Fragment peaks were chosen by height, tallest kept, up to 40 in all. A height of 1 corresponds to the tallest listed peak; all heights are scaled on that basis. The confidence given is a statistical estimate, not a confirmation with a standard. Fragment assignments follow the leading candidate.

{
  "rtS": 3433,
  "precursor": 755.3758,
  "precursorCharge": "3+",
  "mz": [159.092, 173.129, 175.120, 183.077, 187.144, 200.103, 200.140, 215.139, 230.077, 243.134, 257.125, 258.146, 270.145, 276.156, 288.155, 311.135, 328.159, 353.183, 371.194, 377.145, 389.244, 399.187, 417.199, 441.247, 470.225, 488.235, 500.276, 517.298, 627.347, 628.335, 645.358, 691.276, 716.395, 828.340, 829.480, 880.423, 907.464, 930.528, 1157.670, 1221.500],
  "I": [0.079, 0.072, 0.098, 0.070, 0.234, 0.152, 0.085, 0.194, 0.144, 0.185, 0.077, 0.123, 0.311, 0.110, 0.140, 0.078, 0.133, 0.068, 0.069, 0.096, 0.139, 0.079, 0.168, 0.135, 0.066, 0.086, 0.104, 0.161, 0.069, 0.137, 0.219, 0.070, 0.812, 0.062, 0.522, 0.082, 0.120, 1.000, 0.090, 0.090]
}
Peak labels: 276.156 y2 | 389.244 y3 | 517.298 y4 | 645.358 y5 | 716.395 y6 | 829.480 y7 | 930.528 y8 | 288.155 b3 | 417.199 b4 | 488.235 b5 | 1221.500 b11 | 258.146 y2-18 | 500.276 y4-17 | 627.347 y5-18 | 628.335 y5-17 | 880.423 y15-17^2 | 270.145 b3-18 | 399.187 b4-18 | 470.225 b5-18 | 828.340 b8-17 | 187.144 internal IT-28 | 200.103 internal AQ | 215.139 internal IT | 230.077 internal DN | 243.134 internal IE | 257.125 internal QQ | 353.183 internal QLE-18 | 371.194 internal QLE | 377.145 internal DNF | 441.247 internal LAQQ
Proposed sequence: SSIEAQDNFDNITLAQQLEK, probability 0.99
Modified residues: none
Monoisotopic mass: 2263.0968 Da
Share of listed intensity explained: 87%
Backbone bonds with an ion: 11 of 19
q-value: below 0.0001
Measured neutral mass: 2263.106 Da

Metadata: Peptides were generated by digestion with trypsin. Fragmented by HCD.